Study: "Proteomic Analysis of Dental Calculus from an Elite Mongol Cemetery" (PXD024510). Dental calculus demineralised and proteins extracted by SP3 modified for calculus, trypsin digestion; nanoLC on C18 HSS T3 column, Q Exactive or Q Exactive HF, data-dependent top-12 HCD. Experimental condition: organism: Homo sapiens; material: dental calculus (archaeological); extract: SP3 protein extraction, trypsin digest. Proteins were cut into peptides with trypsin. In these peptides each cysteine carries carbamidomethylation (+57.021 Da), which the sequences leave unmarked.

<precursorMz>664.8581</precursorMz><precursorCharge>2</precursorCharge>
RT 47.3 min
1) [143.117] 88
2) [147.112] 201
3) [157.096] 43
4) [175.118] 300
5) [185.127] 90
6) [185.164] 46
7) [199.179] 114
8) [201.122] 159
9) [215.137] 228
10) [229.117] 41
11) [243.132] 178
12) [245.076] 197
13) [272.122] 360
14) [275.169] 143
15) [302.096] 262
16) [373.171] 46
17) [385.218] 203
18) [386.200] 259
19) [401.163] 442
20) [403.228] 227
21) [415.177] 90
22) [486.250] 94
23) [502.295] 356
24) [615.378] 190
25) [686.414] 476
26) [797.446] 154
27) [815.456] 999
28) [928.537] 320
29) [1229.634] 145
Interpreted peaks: 147.11 (y1 +K), 275.17 (y2 +Q), 403.23 (y3 +Q), 502.30 (y4 +V), 615.38 (y5 +L), 686.41 (y6 +A), 815.46 (y7 +E), 928.54 (y8 +I), 1229.63 (y11 +GDE), 157.10 (b2 +VG), 272.12 (b3 +D), 401.16 (b4 +E), 385.22 (y3-H2O), 386.20 (y3-NH3), 797.45 (y7-H2O), 373.17 (a4), 185.13 (internal AL), 215.14 (internal EI-CO), 243.13 (internal EI), 245.08 (internal DE), 302.10 (internal GDE), 415.18 (internal GDEI)
Sequences that fit:
#1 VGDEIEALVQQK [0.99]
PTMs: none; Error: +2.5 ppm; Explained intensity: 87%; Backbone bonds with an ion: 11 of 11; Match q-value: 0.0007; Observed mass: 1327.702 Da